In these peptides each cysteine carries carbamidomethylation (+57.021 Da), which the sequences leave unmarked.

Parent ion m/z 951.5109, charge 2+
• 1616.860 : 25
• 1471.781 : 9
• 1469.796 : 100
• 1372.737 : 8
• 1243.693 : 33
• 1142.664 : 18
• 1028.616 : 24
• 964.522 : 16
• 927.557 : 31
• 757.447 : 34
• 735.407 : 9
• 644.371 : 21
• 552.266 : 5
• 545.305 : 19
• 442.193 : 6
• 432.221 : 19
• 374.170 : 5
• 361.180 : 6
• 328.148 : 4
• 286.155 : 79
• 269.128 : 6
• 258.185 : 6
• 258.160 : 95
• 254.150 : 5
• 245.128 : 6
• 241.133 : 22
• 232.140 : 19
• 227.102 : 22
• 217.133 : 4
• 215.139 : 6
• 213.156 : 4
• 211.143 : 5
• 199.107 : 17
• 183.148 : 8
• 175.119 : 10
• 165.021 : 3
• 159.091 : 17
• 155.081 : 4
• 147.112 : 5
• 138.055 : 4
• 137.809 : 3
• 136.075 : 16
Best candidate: WVFPETNTGIIVLAEGR
Confidence: almost certain, 99%
Not ruled out: n/a
Modifications: none | Elemental formula: C88H136N22O25 | Share of listed intensity explained: 83% | Backbone bonds with an ion: 14 of 16 | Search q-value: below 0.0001 | Observed mass: 1901.007 Da
Peak labels:
y1 +R: 175.119
y2 +G: 232.140
y3 +E: 361.180
y4 +A: 432.221
y5 +L: 545.305
y6 +V: 644.371
y7 +I: 757.447
y9 +GI: 927.557
y10 +T: 1028.616
y11 +N: 1142.664
y12 +T: 1243.693
y13 +E: 1372.737
y14 +P: 1469.796
y14++: 735.407
y15 +F: 1616.860
b2 +WV: 286.155
a2: 258.160
int. PE-CO: 199.107
int. FP-CO: 217.133
int. PE: 227.102
int. FP: 245.128
int. PET: 328.148
int. FPE: 374.170
int. PETN: 442.193
Imm-W: 159.091

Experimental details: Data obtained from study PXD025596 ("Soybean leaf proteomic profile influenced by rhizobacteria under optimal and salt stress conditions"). Origin (species): Glycine max. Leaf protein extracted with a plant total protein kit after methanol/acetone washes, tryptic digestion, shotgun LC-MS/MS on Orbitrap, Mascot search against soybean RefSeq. Conditions of this sample: material: leaf; setting: growth chamber, vermiculite; time: 28 days after planting. Cleaved with trypsin. Source instrument: Q Exactive HF.